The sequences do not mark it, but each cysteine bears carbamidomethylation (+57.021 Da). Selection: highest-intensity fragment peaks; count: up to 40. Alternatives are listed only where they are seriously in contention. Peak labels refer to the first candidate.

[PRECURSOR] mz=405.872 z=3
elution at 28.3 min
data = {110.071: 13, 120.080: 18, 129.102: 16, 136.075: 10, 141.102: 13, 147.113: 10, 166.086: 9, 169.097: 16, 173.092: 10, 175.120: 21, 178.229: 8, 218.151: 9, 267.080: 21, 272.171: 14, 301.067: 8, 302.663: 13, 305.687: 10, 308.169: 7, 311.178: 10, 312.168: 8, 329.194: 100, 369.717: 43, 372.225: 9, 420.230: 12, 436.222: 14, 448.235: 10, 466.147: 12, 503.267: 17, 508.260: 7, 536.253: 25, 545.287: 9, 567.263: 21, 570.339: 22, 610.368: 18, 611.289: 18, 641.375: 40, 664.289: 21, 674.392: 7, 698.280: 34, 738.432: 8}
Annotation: 147.113 -> y1, 218.151 -> y2, 436.222 -> y4, 567.263 -> y5, 308.169 -> b3, 536.253 -> b5, 129.102 -> y1-H2O, 372.225 -> y4-CH4SO, 503.267 -> y5-CH4SO, 508.260 -> a5, 110.071 -> imm H
Sequence: VAHNNLMAM(+15.99)AK
ID confidence: 0.75
Not ruled out: VAHNNLM(+15.99)AMAK [0.15]
Too few site-determining ions to place the modification firmly.
Measured neutral mass: 1214.594 Da

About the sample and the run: Digestion was done with trypsin. Instrument = Orbitrap Fusion Lumos; fragmentation = HCD.